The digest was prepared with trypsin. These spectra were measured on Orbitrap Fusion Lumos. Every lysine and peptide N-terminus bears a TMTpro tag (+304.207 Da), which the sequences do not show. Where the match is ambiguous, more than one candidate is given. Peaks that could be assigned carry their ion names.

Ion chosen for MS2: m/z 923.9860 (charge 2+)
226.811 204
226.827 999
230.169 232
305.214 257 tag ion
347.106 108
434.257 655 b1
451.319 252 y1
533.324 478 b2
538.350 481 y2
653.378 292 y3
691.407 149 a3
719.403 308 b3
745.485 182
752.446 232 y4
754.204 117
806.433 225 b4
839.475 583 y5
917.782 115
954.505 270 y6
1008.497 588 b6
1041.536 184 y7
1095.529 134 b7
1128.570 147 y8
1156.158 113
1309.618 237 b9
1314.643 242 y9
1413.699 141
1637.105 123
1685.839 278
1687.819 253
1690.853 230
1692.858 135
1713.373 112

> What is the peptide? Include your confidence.
EVWSSN[Deamidated]SVDSK
Probability: 99%

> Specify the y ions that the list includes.
y1, y2, y3, y4, y5, y6, y7, y8 and y9.

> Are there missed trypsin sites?
No missed sites.

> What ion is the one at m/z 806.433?
That's b4 at m/z 806.433, in other words the first 4 residues (EVWS), charge 1+.